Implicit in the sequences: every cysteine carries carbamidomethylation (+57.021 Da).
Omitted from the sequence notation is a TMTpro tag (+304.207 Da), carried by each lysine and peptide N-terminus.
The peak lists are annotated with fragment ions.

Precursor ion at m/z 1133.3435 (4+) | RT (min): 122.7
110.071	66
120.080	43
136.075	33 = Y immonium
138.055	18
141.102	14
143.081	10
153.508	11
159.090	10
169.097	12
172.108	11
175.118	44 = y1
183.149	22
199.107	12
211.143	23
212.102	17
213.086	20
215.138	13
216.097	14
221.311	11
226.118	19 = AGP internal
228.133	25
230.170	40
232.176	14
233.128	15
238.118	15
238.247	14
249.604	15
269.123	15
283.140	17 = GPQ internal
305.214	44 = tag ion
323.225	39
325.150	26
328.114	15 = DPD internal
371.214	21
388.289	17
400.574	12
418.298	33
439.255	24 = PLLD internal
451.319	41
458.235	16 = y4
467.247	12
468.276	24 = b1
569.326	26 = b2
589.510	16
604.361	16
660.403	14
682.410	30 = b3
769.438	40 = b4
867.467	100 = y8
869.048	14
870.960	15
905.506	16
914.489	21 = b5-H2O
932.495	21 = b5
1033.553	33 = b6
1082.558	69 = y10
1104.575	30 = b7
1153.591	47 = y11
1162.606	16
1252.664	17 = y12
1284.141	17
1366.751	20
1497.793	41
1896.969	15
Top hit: YTLSYTAGPQGSPLLDPDIQITGNNIMLVASQPALQGPER
ID confidence: 90%
Mass error: +0.3 ppm; Bonds covered: 13 of 39; Source protein: Basement membrane-specific heparan sulfate proteoglycan core protein (Hspg2, Q05793); Location: 1417-1456; Protein's organism: Mus musculus; Residues the ladder does not order: G8-L28, S31-Q32, P33-Q36, G37-E39

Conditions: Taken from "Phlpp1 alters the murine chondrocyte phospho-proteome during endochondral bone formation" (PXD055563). The sample was taken from Mus musculus. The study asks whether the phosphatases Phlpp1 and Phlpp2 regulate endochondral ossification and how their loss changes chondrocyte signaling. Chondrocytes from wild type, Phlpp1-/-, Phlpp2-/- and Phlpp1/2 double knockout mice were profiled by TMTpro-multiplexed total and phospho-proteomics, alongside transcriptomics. Recorded for this sample: material: chondrocytes; extract: total protein (unenriched); fraction: 09. Cleaved with trypsin. What were the spectra measured on? Orbitrap Fusion Lumos.